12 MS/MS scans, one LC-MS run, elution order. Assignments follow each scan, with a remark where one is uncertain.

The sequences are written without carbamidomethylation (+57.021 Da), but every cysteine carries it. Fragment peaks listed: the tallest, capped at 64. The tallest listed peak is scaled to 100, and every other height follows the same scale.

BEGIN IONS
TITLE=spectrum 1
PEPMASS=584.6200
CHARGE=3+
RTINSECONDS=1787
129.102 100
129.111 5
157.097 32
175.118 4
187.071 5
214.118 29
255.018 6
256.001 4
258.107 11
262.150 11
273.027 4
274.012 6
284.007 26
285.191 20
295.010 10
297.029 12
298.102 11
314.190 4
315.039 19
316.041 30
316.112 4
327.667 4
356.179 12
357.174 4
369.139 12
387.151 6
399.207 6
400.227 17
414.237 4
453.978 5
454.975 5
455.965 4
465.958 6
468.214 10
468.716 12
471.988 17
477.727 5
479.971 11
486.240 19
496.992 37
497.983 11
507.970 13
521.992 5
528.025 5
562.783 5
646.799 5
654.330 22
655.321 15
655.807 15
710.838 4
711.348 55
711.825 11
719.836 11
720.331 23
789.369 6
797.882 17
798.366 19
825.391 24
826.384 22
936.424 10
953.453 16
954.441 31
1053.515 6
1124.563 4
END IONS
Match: GVGVEGEAVQNGPASHSR at M+1
Confidence in the match: 55%
Could also be: GVGVEGEAVQN(deam)GPASHSR 30%; another sequence or form 15%
The extra dalton could be deamidation or an isotope peak.
Taxon: Homo sapiens
Fragment annotation (best match):
129.10	a(2)
157.10	b(2)
175.12	y(1)
187.07	int(EG)
214.12	b(3)
258.11	int(GEA)
262.15	y(2)
298.10	int(EGE-H2O)
316.11	int(EGE)
327.67	y(6)++
356.18	y(7)++
357.17	int(GEAV)
387.15	int(EGEA)
399.21	y(3)
468.72	y(9)-NH3++
486.24	y(4)
646.80	y(13)-NH3++
654.33	y(6)
711.35	y(7)
719.84	y(14)++
720.33	y(14)++ M+1
789.37	y(16)-NH3++
797.88	y(16)++
825.39	y(8)
936.42	y(9)-NH3
953.45	y(9)

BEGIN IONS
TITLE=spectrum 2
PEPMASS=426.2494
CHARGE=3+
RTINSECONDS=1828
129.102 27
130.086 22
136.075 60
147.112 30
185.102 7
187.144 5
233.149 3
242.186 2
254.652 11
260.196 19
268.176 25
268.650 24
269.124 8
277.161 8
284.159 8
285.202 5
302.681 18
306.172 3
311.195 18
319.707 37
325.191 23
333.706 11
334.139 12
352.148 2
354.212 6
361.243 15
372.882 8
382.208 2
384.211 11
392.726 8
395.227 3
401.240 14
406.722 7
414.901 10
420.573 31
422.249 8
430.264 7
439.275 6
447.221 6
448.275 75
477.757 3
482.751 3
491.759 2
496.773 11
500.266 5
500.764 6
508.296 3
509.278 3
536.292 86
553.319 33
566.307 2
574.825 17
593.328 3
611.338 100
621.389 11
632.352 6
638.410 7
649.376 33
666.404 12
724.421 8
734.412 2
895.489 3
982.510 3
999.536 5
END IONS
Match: KRPGNIYSTLK
Confidence in the match: 99%
Explained intensity: 79%; Backbone bonds with an ion: 10 of 10; Taxon: Homo sapiens; Residues whose order the peaks leave open: none
Fragment annotation:
129.10	y(1)-H2O
130.09	y(1)-NH3
136.08	immonium Y
147.11	y(1)
242.19	y(2)-H2O
260.20	y(2)
268.18	b(2)-NH3
268.65	b(5)-NH3++
269.12	int(PGN)
277.16	b(5)++
285.20	b(2)
306.17	y(5)++
325.19	b(6)-NH3++
333.71	b(6)++
334.14	int(YST-H2O)
352.15	int(YST)
361.24	y(3)
382.21	int(PGNI)
406.72	b(7)-NH3++
420.57	precursor-NH3+++
422.25	b(4)-NH3
430.26	y(4)-H2O
439.28	b(4)
448.28	y(4)
496.77	y(9)++
500.27	b(9)-H2O++
500.76	b(9)-NH3++
509.28	b(9)++
536.29	b(5)-NH3
553.32	b(5)
566.31	y(10)-NH3++
574.83	y(10)++
593.33	y(5)-H2O
611.34	y(5)
638.41	a(6)
649.38	b(6)-NH3
666.40	b(6)
724.42	y(6)
895.49	y(8)
999.54	b(9)-H2O

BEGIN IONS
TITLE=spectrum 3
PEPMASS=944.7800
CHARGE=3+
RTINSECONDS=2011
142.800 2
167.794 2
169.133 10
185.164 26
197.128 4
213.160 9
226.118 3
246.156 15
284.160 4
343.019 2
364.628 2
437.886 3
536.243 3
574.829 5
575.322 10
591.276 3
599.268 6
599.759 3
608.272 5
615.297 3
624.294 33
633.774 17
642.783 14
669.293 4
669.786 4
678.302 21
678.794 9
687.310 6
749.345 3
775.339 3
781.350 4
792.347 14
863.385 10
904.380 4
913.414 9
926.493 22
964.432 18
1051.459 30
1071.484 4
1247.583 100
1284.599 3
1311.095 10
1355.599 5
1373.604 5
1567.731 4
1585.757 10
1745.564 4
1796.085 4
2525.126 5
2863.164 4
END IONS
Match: VIPQYHSSVNSAGSSAPVSTANSTEDAR
Confidence in the match: 90%
Explained intensity: 64%; Backbone bonds with an ion: 9 of 27; Taxon: Homo sapiens; Residues whose order the peaks leave open: V1-I2, P3-A16, P17-V18, T24-D26, A27-R28
Fragment annotation:
169.13	int(PV-CO)
185.16	a(2)
197.13	int(PV)
213.16	b(2)
226.12	int(PQ)
246.16	y(2)
284.16	int(PVS)
591.28	y(5)
615.30	y(12)-H2O++
624.29	y(12)++
678.30	y(6)
749.35	b(15)-NH3++
792.35	y(7)
863.39	y(8)
964.43	y(9)
1051.46	y(10)
1247.58	y(12)
1567.73	b(16)-H2O
1585.76	b(16)

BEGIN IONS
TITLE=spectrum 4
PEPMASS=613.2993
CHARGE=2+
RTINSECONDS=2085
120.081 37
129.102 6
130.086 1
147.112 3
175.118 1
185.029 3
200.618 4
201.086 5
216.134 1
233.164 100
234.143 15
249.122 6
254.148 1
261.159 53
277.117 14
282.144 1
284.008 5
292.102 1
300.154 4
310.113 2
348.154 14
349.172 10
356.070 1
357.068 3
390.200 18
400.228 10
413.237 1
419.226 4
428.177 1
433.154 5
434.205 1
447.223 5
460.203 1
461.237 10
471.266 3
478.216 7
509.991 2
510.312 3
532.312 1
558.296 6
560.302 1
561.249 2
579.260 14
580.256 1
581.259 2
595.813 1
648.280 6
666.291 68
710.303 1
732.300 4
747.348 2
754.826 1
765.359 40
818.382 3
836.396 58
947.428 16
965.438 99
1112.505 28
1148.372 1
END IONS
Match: IFEAVSTEDSK
Confidence in the match: 99%
Explained intensity: 91%; Backbone bonds with an ion: 10 of 10; Taxon: Homo sapiens; Residues whose order the peaks leave open: none
Fragment annotation:
120.08	immonium F
129.10	y(1)-H2O
130.09	y(1)-NH3
147.11	y(1)
201.09	int(EA)
216.13	y(2)-H2O
233.16	a(2)
234.14	y(2)
249.12	int(FE-CO)
261.16	b(2)
277.12	int(FE)
282.14	int(EAV-H2O)
300.15	int(EAV)
348.15	int(FEA)
349.17	y(3)
390.20	b(3)
433.15	int(STED)
447.22	int(FEAV)
460.20	y(4)-H2O
461.24	b(4)
478.22	y(4)
532.31	a(5)
560.30	b(5)
561.25	y(5)-H2O
579.26	y(5)
648.28	y(6)-H2O
666.29	y(6)
747.35	y(7)-H2O
765.36	y(7)
818.38	y(8)-H2O
836.40	y(8)
947.43	y(9)-H2O
965.44	y(9)
1112.51	y(10)

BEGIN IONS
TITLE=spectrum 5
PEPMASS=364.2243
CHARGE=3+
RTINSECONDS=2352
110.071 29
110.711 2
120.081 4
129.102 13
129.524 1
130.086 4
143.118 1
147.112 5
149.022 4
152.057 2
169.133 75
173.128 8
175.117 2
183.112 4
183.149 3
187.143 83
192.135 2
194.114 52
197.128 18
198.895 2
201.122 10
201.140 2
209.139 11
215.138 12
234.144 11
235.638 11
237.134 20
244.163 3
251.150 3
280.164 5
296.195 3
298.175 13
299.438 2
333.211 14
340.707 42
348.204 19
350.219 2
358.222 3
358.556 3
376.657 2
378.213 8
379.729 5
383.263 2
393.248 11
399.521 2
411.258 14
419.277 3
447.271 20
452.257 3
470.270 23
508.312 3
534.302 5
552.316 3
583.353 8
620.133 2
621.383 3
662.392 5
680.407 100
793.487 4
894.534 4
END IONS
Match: PVTIPLHVSK
Confidence in the match: 99%
Explained intensity: 85%; Backbone bonds with an ion: 8 of 9; Taxon: Homo sapiens; Residues whose order the peaks leave open: P1-V2
Fragment annotation:
110.07	immonium H
129.10	y(1)-H2O
130.09	y(1)-NH3
147.11	y(1)
169.13	a(2)
173.13	int(VT-CO)
183.11	int(VT-H2O)
187.14	int(TI-CO)
197.13	b(2)
201.12	int(VT)
209.14	int(HV-CO)
215.14	int(TI)
234.14	y(2)
235.64	y(4)++
237.13	int(HV)
251.15	int(LH)
280.16	b(3)-H2O
298.18	b(3)
333.21	y(3)
340.71	y(6)++
348.20	int(PLH)
350.22	int(LHV)
358.22	precursor-H2O+++
358.56	precursor-H2O+++ M+1
379.73	b(7)++
383.26	a(4)
393.25	b(4)-H2O
411.26	b(4)
447.27	int(PLHV)
452.26	y(4)-H2O
470.27	y(4)
508.31	b(5)
534.30	int(PLHVS)
583.35	y(5)
662.39	y(6)-H2O
680.41	y(6)
793.49	y(7)
894.53	y(8)

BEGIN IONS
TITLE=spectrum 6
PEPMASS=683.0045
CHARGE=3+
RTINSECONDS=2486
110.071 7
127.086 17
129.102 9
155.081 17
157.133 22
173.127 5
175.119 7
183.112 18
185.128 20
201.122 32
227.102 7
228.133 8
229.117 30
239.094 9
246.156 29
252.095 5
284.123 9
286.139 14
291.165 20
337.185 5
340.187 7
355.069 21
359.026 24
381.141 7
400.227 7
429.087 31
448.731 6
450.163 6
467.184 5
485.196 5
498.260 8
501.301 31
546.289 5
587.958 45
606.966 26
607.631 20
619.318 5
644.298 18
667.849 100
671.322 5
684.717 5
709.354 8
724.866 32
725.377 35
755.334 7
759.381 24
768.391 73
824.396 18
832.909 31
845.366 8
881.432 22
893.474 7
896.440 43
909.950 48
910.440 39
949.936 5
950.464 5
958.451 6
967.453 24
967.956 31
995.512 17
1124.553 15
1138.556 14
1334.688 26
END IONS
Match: LDGPESNPLEVHEEPLSGK
Confidence in the match: 99%
Explained intensity: 66%; Backbone bonds with an ion: 14 of 18; Taxon: Homo sapiens; Residues whose order the peaks leave open: P15-L16, S17-K19
Fragment annotation:
110.07	immonium H
127.09	int(GP-CO)
129.10	y(1)-H2O
155.08	int(GP)
201.12	a(2)
227.10	int(PE)
229.12	b(2)
284.12	int(GPE)
286.14	b(3)
291.17	y(3)
340.19	int(PLE)
448.73	y(8)++
498.26	y(9)++
501.30	y(5)
587.96	y(16)+++
606.97	y(17)+++
619.32	y(11)++
667.85	y(12)++
724.87	y(13)++
759.38	y(7)
768.39	y(14)++
824.40	y(15)-NH3++
832.91	y(15)++
881.43	y(16)++
896.44	y(8)
909.95	y(17)++
958.45	y(18)-H2O++
967.45	y(18)++
967.96	y(18)++ M+1
995.51	y(9)
1124.55	y(10)
1334.69	y(12)

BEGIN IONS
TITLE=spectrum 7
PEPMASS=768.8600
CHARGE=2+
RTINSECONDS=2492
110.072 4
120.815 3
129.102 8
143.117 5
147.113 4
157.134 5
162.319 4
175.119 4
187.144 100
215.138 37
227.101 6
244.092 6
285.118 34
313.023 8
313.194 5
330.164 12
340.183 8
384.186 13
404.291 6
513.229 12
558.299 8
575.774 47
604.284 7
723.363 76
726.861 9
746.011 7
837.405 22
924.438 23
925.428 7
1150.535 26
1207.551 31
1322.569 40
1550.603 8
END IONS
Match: TLDGPESNPLEVHE
Confidence in the match: 99%
Explained intensity: 84%; Backbone bonds with an ion: 9 of 13; Taxon: Homo sapiens; Residues whose order the peaks leave open: T1-L2, P5-E6, P9-L10, H13-E14
Fragment annotation:
110.07	immonium H
187.14	a(2)
215.14	b(2)
227.10	int(PE)
285.12	y(2)
330.16	b(3)
340.18	int(PLE)
384.19	y(3)
513.23	y(4)
575.77	y(10)++
604.28	y(11)++
723.36	y(6)
837.41	y(7)
924.44	y(8)
1150.54	y(10)
1207.55	y(11)
1322.57	y(12)

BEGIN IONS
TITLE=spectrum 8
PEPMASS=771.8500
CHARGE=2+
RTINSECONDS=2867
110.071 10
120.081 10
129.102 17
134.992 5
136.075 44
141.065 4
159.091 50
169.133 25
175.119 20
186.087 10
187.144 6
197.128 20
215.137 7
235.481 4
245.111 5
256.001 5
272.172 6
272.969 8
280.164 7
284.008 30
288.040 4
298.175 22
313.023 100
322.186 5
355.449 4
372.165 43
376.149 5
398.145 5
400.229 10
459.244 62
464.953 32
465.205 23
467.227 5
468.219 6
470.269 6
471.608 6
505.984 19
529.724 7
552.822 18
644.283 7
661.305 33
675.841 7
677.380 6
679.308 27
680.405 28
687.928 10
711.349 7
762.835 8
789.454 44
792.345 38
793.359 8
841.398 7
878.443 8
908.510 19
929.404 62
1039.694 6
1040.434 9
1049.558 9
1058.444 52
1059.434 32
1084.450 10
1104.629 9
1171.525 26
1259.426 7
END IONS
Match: ANWLEHMSDHFR
Confidence in the match: 99%
Explained intensity: 45%; Backbone bonds with an ion: 9 of 11; Taxon: Homo sapiens; Residues whose order the peaks leave open: A1-N2, S8-D9
Fragment annotation:
110.07	immonium H
120.08	immonium F
159.09	immonium W
175.12	y(1)
186.09	b(2)
322.19	y(2)
372.17	b(3)
398.15	int(EHM)
459.24	y(3)
465.21	y(7)++
468.22	b(4)-NH3
529.72	y(8)++
644.28	y(5)-NH3
661.31	y(5)
679.31	y(10)++
762.84	precursor-H2O++
792.35	y(6)
929.40	y(7)
1040.43	y(8)-H2O
1058.44	y(8)
1084.45	b(9)
1171.53	y(9)

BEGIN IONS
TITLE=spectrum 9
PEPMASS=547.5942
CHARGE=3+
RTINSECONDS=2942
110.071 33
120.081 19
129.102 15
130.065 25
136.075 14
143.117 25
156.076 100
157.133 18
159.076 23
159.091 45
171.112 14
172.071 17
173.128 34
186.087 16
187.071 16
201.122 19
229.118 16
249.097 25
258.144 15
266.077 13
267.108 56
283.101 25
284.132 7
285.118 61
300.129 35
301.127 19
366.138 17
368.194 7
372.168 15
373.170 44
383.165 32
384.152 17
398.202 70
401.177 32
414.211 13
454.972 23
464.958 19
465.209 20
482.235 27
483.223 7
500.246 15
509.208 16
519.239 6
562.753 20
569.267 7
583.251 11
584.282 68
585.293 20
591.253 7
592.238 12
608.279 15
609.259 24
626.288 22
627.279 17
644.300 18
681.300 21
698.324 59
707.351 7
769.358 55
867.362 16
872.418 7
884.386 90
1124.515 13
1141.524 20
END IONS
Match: NGQTVSGLDANWLEH
Confidence in the match: 99%
Explained intensity: 79%; Backbone bonds with an ion: 12 of 14; Taxon: Homo sapiens; Residues whose order the peaks leave open: N1-G2, S6-G7
Fragment annotation:
110.07	immonium H
143.12	int(GL-CO)
156.08	y(1)
159.08	int(DA-CO)
159.09	immonium W
171.11	int(GL)
172.07	b(2)
173.13	int(TV-CO)
186.09	int(GQ)
187.07	int(DA)
201.12	int(TV)
229.12	int(LD)
258.14	int(SGL)
267.11	y(2)-H2O
283.10	b(3)-NH3
285.12	y(2)
300.13	b(3)
301.13	int(NW)
372.17	int(ANW)
373.17	int(SGLD)
383.17	b(4)-H2O
384.15	b(4)-NH3
398.20	y(3)
401.18	b(4)
414.21	int(NWL)
482.24	b(5)-H2O
483.22	b(5)-NH3
500.25	b(5)
519.24	y(9)-NH3++
562.75	y(10)-NH3++
569.27	b(6)-H2O
584.28	y(4)
626.29	b(7)-H2O
627.28	b(7)-NH3
644.30	b(7)
681.30	y(5)-NH3
698.32	y(5)
769.36	y(6)
867.36	y(7)-NH3
872.42	b(9)
884.39	y(7)
1141.52	y(10)

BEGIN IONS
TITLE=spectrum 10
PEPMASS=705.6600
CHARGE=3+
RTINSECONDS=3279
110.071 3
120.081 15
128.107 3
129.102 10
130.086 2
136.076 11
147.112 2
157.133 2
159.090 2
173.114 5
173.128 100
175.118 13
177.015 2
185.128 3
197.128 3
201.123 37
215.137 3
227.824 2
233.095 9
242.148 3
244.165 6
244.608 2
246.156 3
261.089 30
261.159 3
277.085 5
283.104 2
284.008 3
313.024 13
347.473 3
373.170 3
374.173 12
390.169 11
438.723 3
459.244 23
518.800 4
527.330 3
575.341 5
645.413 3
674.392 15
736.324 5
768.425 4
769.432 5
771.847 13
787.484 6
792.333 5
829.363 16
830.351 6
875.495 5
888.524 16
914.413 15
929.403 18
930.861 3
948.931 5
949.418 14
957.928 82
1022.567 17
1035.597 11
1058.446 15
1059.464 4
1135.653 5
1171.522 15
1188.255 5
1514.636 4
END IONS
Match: TVSGLDANWLEHMSDHFR
Confidence in the match: 99%
Explained intensity: 58%; Backbone bonds with an ion: 10 of 17; Taxon: Homo sapiens; Residues whose order the peaks leave open: T1-V2, G4-L5, N8-W9, H12-D15, H16-F17
Fragment annotation:
110.07	immonium H
120.08	immonium F
159.09	immonium W
173.13	a(2)
175.12	y(1)
201.12	b(2)
373.17	int(SGLD)
459.24	y(3)
736.32	y(11)++
771.85	y(12)++
829.36	y(13)++
914.41	y(15)++
929.40	y(7)
948.93	y(16)-H2O++
949.42	y(16)-NH3++
957.93	y(16)++
1058.45	y(8)
1171.52	y(9)

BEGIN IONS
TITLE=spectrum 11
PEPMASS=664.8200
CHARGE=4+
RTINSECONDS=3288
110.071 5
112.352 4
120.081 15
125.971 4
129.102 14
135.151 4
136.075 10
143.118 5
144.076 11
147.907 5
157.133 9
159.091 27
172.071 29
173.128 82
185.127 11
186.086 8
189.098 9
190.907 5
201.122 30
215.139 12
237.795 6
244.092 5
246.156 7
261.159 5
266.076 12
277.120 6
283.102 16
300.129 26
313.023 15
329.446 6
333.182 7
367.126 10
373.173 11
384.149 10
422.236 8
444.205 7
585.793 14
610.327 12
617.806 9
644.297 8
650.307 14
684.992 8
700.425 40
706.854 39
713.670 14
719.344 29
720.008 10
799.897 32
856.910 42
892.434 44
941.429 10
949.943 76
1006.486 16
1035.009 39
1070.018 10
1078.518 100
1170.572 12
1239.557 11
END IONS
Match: NGQTVSGLDANWLEHMSDHFRKGG
Confidence in the match: 60%
Could also be: another sequence or form 40%
Fragment annotation:
110.07	immonium H
120.08	immonium F
144.08	a(2)
159.09	immonium W
172.07	b(2)
261.16	y(3)
283.10	b(3)-NH3
300.13	b(3)
384.15	b(4)-NH3
644.30	b(7)
941.43	y(16)-H2O++

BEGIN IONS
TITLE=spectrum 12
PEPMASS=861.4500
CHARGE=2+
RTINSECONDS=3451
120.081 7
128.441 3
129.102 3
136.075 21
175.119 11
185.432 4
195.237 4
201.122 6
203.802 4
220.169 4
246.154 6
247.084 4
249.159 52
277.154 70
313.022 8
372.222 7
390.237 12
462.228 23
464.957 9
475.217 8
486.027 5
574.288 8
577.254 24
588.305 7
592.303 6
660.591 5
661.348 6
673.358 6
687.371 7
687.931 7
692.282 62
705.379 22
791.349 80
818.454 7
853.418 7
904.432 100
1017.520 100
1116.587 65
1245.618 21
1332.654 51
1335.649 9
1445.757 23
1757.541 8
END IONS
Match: YLLSEVILVDDASER
Confidence in the match: 99%
Explained intensity: 86%; Backbone bonds with an ion: 11 of 14; Taxon: Homo sapiens; Residues whose order the peaks leave open: Y1-L2, A12-E14
Fragment annotation:
136.08	immonium Y
175.12	y(1)
201.12	int(LS)
249.16	a(2)
277.15	b(2)
372.22	b(3)-H2O
390.24	b(3)
462.23	y(4)
577.25	y(5)
588.31	b(5)-H2O
687.37	b(6)-H2O
692.28	y(6)
705.38	b(6)
791.35	y(7)
818.45	b(7)
904.43	y(8)
1017.52	y(9)
1116.59	y(10)
1245.62	y(11)
1332.65	y(12)
1445.76	y(13)

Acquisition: The specimen is from Homo sapiens. Fragmentation by HCD.